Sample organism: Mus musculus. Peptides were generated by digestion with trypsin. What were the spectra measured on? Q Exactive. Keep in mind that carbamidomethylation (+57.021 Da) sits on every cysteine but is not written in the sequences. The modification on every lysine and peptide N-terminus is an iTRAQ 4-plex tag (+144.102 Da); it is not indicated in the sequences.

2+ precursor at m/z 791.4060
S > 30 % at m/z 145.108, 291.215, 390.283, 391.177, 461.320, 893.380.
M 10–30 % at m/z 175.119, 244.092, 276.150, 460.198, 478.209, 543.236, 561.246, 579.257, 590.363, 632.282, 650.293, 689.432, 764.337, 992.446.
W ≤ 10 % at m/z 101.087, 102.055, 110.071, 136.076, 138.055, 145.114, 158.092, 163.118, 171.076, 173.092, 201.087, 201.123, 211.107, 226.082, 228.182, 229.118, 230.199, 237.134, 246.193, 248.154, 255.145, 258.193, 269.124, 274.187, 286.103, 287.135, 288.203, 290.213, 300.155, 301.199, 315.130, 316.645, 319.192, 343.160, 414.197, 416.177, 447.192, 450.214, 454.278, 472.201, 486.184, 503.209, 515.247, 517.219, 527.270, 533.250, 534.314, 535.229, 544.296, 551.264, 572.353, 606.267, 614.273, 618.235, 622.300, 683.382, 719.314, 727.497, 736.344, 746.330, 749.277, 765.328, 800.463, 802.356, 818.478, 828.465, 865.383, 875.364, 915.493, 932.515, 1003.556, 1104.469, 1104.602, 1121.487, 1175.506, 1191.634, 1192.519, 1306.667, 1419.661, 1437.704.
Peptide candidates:
1) MDSTANEVEAVK, probability 99%
Molecular formula: C60[13C]6H112N16[15N]2O24S | Mass error: +0.9 ppm | Share of listed intensity explained: 80% | Cleavages seen: 11 of 11 | Taxon: Mus musculus | Order not shown by the fragments: none
Identified fragments:
ion	m/z
y1	291.215
y2	390.283
y3	461.320
y4	590.363
y5	689.432
y6	818.478
y7	932.515
y8	1003.556
y9	1104.602
y10	1191.634
y11	1306.667
b1	276.150
b2	391.177
b3	478.209
b4	579.257
b5	650.293
b6	764.337
b7	893.380
b8	992.446
b9	1121.487
b10	1192.519
y1-NH3	274.187
y4-H2O	572.353
y6-H2O	800.463
y7-NH3	915.493
y9-NH3²⁺	544.296
b3-H2O	460.198
b4-H2O	561.246
b5-H2O	632.282
b6-H2O	746.330
b7-H2O	875.364
b9-NH3	1104.469
b10-NH3	1175.506
a1	248.154
a3	450.214
a4	551.264
a5	622.300
a6	736.344
a7	865.383
internal TA	173.092
internal EA	201.087
internal EV-CO	201.123
internal EV-H2O	211.107
internal NE-H2O	226.082
internal EV	229.118
internal NE	244.092
internal TAN-H2O	269.124
internal TAN	287.135
internal VEA	300.155
internal ANE	315.130
internal NEV	343.160
internal ANEV	414.197
internal TANE	416.177
internal NEVE	472.201
imm E	102.055
intact tag	145.108